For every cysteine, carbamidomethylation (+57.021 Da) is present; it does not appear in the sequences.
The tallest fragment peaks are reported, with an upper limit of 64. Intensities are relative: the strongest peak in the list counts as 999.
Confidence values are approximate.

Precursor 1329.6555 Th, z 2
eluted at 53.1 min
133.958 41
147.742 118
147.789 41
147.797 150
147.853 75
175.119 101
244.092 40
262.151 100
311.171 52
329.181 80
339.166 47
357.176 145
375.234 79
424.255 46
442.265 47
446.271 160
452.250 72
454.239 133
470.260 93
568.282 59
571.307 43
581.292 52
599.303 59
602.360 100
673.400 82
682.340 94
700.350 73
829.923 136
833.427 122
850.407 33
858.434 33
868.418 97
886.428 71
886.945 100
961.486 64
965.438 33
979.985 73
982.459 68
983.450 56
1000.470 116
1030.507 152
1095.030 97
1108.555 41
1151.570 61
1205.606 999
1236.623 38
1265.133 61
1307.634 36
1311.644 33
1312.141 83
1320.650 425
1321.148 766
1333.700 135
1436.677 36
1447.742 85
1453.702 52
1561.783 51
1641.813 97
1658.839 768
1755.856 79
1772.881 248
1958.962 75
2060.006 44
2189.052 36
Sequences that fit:
- EGGLIETWNPNNKPFQCAGVALSR (0.99)
Modified residues: only the fixed ones
Chemical formula: C116H180N34O36S
Calculated mass: 2657.3020 Da
Error: -2.1 ppm
Explained intensity: 90%
Bonds covered: 22 of 23
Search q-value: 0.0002
Protein match: Glycinin G1 (GY1, P04776)
Protein positions: 48-71
Protein's organism: Glycine max
Fragment matches:
133.958 41 unassigned
147.742 118 unassigned
147.789 41 unassigned
147.797 150 unassigned
147.853 75 unassigned
175.119 101 y1
244.092 40 b3
262.151 100 y2
311.171 52 unassigned
329.181 80 a4
339.166 47 b4-H2O
357.176 145 b4
375.234 79 y3
424.255 46 unassigned
442.265 47 a5
446.271 160 y4
452.250 72 b5-H2O
454.239 133 PNNK internal
470.260 93 b5
568.282 59 unassigned
571.307 43 a6
581.292 52 b6-H2O
599.303 59 b6
602.360 100 y6
673.400 82 y7
682.340 94 b7-H2O
700.350 73 b7
829.923 136 y15++
833.427 122 y8
850.407 33 unassigned
858.434 33 a8
868.418 97 b8-H2O
886.428 71 b8
886.945 100 y16++
961.486 64 y9
965.438 33 unassigned
979.985 73 y17++
982.459 68 b9-H2O
983.450 56 b9-NH3
1000.470 116 b9
1030.507 152 y18++
1095.030 97 y19++
1108.555 41 y10
1151.570 61 y20++
1205.606 999 y11
1236.623 38 y22++
1265.133 61 y23++
1307.634 36 unassigned
1311.644 33 unassigned
1312.141 83 unassigned
1320.650 425 prec-H2O++
1321.148 766 prec-NH3++
1333.700 135 y12
1436.677 36 b13-NH3
1447.742 85 y13
1453.702 52 b13
1561.783 51 y14
1641.813 97 y15-NH3
1658.839 768 y15
1755.856 79 y16-NH3
1772.881 248 y16
1958.962 75 y17
2060.006 44 y18
2189.052 36 y19

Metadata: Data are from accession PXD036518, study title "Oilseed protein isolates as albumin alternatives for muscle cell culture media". Conditions of this sample: organism: Glycine max; material: soybean protein isolate; extract: alkaline extraction, acid precipitation, soluble at pH 7.2, ultrafiltration 3 kDa. Protease used: trypsin. Acquisition details: instrument Orbitrap Exploris 480, fragmentation HCD.